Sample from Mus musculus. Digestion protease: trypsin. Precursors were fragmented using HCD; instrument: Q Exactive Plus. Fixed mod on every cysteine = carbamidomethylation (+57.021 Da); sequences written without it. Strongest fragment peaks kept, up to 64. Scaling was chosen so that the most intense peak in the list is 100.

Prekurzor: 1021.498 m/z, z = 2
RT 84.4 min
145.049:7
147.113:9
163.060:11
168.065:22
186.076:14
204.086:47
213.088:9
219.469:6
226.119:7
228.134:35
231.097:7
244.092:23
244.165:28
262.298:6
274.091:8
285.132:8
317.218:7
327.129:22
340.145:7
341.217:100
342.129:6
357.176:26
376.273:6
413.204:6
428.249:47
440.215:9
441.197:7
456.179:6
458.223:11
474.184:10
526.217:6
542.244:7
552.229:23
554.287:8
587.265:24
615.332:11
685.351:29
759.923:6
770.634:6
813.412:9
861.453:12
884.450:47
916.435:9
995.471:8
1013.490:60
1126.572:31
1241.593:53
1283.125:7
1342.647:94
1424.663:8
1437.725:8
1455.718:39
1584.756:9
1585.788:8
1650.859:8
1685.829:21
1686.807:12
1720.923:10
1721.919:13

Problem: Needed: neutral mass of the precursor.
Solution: Mass (neutral) 2040.981 Da, computed as (m/z − 1.00728) × 2.

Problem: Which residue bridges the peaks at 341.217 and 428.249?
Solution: They sit 87.032 apart, and that matches serine (S) (residue mass 87.032).

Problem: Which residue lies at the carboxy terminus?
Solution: K = lysine.

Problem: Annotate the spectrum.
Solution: 147.11 [y1], 213.09 [internal ET-H2O], 228.13 [b2], 231.10 [internal ET], 244.09 [internal NE], 244.17 [y2], 341.22 [y3], 357.18 [b3], 428.25 [y4], 440.22 [b4-H2O], 441.20 [b4-NH3], 458.22 [b4], 474.18 [internal NETE], 587.27 [b5], 685.35 [y6], 813.41 [y7], 884.45 [y8], 995.47 [y9-H2O], 1013.49 [y9], 1126.57 [y10], 1241.59 [y11], 1342.65 [y12], 1437.73 [y13-H2O], 1455.72 [y13], 1584.76 [y14], 1685.83 [y15]

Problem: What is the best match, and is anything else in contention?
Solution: LNETELTDLEAQQESPPK
Posterior probability: 0.99

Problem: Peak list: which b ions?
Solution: b2, b3, b4 and b5.